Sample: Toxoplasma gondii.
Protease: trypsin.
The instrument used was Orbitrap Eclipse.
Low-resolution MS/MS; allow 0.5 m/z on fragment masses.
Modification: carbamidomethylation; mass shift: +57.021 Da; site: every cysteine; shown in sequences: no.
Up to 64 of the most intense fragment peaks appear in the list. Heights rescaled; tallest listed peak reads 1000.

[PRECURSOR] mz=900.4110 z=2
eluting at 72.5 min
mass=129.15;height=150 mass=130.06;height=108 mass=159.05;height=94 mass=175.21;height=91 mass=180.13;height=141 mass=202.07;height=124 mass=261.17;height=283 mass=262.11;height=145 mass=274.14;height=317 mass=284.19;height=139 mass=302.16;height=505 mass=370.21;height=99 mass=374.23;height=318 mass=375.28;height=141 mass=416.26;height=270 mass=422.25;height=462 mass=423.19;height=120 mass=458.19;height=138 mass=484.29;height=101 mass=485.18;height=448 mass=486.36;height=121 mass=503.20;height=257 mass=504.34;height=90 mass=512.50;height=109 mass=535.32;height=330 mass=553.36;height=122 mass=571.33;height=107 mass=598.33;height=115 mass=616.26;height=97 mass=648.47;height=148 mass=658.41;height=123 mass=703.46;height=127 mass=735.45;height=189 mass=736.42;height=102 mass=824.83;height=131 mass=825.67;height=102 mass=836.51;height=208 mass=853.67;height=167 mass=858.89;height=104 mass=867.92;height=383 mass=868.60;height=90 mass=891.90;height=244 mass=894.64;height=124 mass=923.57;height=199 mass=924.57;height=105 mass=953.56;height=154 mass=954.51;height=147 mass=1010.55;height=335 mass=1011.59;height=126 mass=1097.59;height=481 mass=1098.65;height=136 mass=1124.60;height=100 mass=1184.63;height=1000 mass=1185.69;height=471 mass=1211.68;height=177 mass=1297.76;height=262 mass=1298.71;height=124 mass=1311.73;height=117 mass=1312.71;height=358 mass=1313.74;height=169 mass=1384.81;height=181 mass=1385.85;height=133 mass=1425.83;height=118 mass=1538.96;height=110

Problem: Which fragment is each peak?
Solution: [(422.25, "y3 +CDK"), (535.32, "y4 +I"), (648.47, "y5 +L"), (735.45, "y6 +S"), (836.51, "y7 +T"), (923.57, "y8 +S"), (1010.55, "y9 +S"), (1097.59, "y10 +S"), (1184.63, "y11 +S"), (1297.76, "y12 +L"), (1384.81, "y13 +S"), (302.16, "b2 +DW"), (416.26, "b3 +N"), (503.20, "b4 +S"), (616.26, "b5 +L"), (703.46, "b6 +S"), (129.15, "y1-H2O"), (284.19, "b2-H2O"), (485.18, "b4-H2O"), (598.33, "b5-H2O"), (274.14, "a2"), (1124.60, "a11"), (159.05, "immonium W"), (423.19, "y3 M+1"), (486.36, "b4-H2O M+1"), (504.34, "b4 M+1"), (736.42, "y6 M+1"), (924.57, "y8 M+1"), (1011.59, "y9 M+1"), (1098.65, "y10 M+1"), (1185.69, "y11 M+1"), (1298.71, "y12 M+1"), (1385.85, "y13 M+1")]

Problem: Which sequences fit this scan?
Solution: DWNSLSSSSTSLICDK
Match confidence: secure, 99%

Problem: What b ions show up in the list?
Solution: b2, b3, b4, b5 and b6.

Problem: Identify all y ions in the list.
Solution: y3, y4, y5, y6, y7, y8, y9, y10, y11, y12 and y13.